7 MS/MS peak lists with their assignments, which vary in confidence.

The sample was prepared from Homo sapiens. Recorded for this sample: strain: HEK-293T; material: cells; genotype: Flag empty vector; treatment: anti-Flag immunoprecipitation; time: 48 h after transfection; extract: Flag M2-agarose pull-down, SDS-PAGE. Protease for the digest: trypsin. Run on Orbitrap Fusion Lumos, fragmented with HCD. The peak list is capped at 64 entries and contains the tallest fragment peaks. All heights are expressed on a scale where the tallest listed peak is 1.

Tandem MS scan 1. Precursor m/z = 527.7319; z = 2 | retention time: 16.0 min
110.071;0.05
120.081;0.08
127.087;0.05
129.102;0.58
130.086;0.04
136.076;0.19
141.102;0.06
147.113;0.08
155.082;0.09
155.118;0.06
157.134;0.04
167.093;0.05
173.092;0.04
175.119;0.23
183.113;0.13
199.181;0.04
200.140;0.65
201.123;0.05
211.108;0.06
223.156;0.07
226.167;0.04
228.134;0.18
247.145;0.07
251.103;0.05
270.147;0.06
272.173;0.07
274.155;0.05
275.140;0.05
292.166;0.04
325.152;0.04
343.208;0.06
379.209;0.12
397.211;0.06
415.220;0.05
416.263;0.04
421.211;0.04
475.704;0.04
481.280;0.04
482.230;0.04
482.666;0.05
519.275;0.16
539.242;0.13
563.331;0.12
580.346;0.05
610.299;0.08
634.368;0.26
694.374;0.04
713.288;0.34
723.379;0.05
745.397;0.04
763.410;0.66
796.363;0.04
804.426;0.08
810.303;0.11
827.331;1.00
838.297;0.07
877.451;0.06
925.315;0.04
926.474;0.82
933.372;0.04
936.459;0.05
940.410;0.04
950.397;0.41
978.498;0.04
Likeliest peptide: NLNC[+71.0371]C[+57.0215]GFR
Confidence in the match: 0.90
Peak annotations:
175.119	y1
379.209	y3
539.242	y4
713.288	y5
827.331	y6
940.410	y7
228.134	b2
810.303	y6-NH3
211.108	b2-NH3
325.152	b3-NH3
200.140	a2
120.081	imm(F)

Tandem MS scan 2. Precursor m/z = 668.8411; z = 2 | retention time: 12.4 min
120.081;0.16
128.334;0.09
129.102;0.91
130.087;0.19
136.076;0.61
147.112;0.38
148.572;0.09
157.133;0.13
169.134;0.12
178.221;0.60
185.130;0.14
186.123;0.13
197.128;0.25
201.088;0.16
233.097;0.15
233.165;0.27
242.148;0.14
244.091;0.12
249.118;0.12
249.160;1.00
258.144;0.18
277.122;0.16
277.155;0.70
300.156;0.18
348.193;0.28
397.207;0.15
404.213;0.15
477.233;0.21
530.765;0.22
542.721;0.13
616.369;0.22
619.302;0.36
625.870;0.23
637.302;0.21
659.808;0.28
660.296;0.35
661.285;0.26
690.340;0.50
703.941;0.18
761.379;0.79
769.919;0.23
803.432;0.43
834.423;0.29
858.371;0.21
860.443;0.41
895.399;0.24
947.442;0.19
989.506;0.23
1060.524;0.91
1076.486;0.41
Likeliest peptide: YLAEVAAGD[+57.0215]DKK
Confidence in the match: 0.40
Other contenders: YLAEVAAGDD[+57.0215]KK (0.25); YLAEVAAGDDK[+57.0215]K (0.05)
Peak annotations, assuming the first:
147.112	y1
619.302	y5
690.340	y6
761.379	y7
860.443	y8
1060.524	y10
530.765	y10 2+
277.155	b2
348.193	b3
477.233	b4
947.442	b9
129.102	y1-H2O
130.087	y1-NH3
249.160	a2
157.133	internal LA-CO
185.130	internal LA
201.088	internal AE
242.148	internal VAA
300.156	internal AEV
136.076	imm(Y)

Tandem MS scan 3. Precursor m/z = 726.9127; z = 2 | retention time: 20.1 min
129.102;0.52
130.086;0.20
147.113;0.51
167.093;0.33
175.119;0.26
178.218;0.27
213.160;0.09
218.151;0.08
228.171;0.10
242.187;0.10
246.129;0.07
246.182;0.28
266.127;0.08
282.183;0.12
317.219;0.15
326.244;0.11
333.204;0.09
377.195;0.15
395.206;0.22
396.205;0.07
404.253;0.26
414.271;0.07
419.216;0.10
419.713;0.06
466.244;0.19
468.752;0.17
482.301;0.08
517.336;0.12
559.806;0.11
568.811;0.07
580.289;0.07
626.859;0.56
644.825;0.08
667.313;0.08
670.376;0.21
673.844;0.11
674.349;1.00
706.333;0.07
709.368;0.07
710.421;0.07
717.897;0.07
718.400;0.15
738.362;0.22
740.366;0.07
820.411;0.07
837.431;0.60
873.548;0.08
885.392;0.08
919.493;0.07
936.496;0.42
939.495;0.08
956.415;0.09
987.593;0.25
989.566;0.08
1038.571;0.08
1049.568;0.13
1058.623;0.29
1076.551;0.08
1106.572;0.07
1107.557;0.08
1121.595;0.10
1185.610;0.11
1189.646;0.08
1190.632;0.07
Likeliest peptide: LSH[+57.0215]ANSAVVLSAVK
Confidence in the match: 0.90
Peak annotations:
147.113	y1
246.182	y2
317.219	y3
404.253	y4
517.336	y5
873.548	y9
987.593	y10
1058.623	y11
626.859	y12 2+
670.376	y13 2+
395.206	b3
466.244	b4
580.289	b5
667.313	b6
738.362	b7
837.431	b8
419.216	b8 2+
936.496	b9
468.752	b9 2+
1049.568	b10
568.811	b11 2+
129.102	y1-H2O
130.086	y1-NH3
228.171	y2-H2O
377.195	b3-H2O
820.411	b8-NH3
559.806	b11-H2O 2+
1189.646	b12-H2O
1190.632	b12-NH3
718.400	prec-NH3 2+
213.160	internal VL
266.127	internal H[+57.0215]A

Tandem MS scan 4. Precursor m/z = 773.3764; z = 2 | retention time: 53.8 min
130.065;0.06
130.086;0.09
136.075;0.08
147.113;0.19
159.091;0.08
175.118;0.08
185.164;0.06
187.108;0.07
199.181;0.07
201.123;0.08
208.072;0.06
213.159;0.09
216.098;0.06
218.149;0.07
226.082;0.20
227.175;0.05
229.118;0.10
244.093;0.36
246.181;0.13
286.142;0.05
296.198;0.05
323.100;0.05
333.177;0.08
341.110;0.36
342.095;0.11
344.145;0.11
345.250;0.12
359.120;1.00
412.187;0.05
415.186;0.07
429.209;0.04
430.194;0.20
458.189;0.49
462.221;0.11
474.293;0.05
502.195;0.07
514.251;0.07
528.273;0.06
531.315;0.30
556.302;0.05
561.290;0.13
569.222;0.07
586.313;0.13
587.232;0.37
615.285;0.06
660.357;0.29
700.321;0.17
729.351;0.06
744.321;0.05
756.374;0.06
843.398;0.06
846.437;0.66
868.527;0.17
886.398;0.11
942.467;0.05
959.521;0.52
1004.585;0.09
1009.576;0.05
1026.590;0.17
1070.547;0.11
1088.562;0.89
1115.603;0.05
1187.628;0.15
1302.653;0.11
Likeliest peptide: [+27.9949]-SQDVELWEGEVVK
Confidence in the match: 0.85
Peak annotations:
147.113	y1
246.181	y2
345.250	y3
474.293	y4
531.315	y5
660.357	y6
846.437	y7
959.521	y8
1088.562	y9
1187.628	y10
1302.653	y11
244.093	b2
359.120	b3
458.189	b4
587.232	b5
700.321	b6
886.398	b7
130.086	y1-NH3
1070.547	y9-H2O
226.082	b2-H2O
341.110	b3-H2O
342.095	b3-NH3
569.222	b5-H2O
216.098	a2
430.194	a4
201.123	internal VE-CO
229.118	internal VE
286.142	internal GEV
344.145	internal DVE
415.186	internal EGEV
502.195	internal WEGE
159.091	imm(W)

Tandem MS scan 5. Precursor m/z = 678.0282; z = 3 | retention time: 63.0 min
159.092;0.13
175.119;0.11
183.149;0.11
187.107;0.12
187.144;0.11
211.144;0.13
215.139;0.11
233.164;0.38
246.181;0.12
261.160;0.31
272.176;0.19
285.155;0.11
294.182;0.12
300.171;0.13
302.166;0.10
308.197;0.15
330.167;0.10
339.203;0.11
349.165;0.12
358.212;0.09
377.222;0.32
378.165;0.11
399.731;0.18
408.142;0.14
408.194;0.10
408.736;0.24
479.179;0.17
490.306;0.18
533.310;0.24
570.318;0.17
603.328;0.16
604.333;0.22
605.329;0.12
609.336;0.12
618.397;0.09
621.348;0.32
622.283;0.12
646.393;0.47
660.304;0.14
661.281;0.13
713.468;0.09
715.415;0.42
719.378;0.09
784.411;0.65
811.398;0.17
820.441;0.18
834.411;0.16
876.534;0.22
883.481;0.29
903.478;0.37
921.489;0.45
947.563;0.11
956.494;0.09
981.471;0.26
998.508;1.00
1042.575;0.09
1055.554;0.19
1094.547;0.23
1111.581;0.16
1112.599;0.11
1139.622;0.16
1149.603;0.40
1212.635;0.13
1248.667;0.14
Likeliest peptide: LPQPPIC[+71.0371]TIDVYMIMVK
Confidence in the match: 0.85
Peak annotations:
246.181	y2
377.222	y3
490.306	y4
621.348	y5
784.411	y6
883.481	y7
998.508	y8
1111.581	y9
1212.635	y10
211.144	b2
339.203	b3
533.310	b5
646.393	b6
820.441	b7
921.489	b8
1149.603	b10
1248.667	b11
981.471	y8-NH3
903.478	b8-H2O
183.149	a2
618.397	a6
187.144	internal TI-CO
215.139	internal TI
308.197	internal PPI
330.167	internal TID
378.165	internal DVY
408.194	internal YMI

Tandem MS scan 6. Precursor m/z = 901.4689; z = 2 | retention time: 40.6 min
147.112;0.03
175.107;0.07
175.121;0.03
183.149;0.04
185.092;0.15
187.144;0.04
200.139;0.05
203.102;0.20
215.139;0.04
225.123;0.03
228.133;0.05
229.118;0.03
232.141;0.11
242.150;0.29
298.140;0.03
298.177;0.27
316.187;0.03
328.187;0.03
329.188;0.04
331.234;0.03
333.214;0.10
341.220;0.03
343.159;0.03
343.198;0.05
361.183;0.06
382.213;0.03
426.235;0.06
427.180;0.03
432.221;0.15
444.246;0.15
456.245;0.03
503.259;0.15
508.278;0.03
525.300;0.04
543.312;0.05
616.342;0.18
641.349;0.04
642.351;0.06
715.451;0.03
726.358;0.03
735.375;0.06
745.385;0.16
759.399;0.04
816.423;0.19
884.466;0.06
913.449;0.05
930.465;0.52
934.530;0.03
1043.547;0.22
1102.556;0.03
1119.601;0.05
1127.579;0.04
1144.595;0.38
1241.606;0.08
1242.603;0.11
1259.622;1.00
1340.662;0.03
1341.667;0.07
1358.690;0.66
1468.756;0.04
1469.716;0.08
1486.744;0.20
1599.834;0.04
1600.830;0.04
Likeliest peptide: TTLQVDTLNAELAAE[+57.0215]R
Confidence in the match: 0.65
Peak annotations:
175.121	y1
361.183	y2
432.221	y3
503.259	y4
616.342	y5
745.385	y6
816.423	y7
930.465	y8
1043.547	y9
1144.595	y10
1259.622	y11
1358.690	y12
1486.744	y13
1599.834	y14
203.102	b2
316.187	b3
444.246	b4
543.312	b5
1127.579	y10-NH3
1241.606	y11-H2O
1242.603	y11-NH3
1341.667	y12-NH3
1469.716	y13-NH3
185.092	b2-H2O
298.177	b3-H2O
426.235	b4-H2O
525.300	b5-H2O
175.107	a2
187.144	internal TL-CO
200.139	internal QV-CO
215.139	internal TL
228.133	internal QV
242.150	internal LQ
341.220	internal LQV
343.159	internal QVD
343.198	internal TLQ
456.245	internal LQVD
1600.830	y14 isotope

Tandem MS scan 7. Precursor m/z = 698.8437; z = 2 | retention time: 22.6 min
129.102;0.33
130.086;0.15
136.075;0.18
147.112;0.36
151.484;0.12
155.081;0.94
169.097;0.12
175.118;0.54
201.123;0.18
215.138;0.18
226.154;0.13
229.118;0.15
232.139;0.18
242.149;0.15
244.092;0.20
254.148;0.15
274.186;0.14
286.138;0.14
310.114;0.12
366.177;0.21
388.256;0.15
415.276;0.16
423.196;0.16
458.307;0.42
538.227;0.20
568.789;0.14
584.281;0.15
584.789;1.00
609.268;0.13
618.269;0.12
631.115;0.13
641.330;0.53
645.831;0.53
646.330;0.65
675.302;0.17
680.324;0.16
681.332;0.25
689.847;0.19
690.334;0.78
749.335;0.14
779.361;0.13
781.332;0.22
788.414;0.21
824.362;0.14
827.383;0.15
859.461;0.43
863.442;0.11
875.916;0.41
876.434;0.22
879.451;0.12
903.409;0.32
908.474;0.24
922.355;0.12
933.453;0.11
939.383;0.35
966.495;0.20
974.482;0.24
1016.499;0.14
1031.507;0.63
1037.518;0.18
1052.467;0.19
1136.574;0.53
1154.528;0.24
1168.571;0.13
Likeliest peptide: DLHD[+57.0215]ANTDLIGR
Confidence in the match: 0.65
Other contenders: DLH[+57.0215]DANTDLIGR (0.05)
Peak annotations, assuming the first:
175.118	y1
232.139	y2
458.307	y4
788.414	y7
859.461	y8
1031.507	y9
1168.571	y10
584.789	y10 2+
641.330	y11 2+
229.118	b2
366.177	b3
538.227	b4
609.268	b5
824.362	b7
939.383	b8
1052.467	b9
922.355	b8-NH3
201.123	a2
689.847	prec-H2O 2+
690.334	prec-NH3 2+
244.092	internal D[+57.0215]A
310.114	internal HD[+57.0215]
423.196	internal LHD[+57.0215]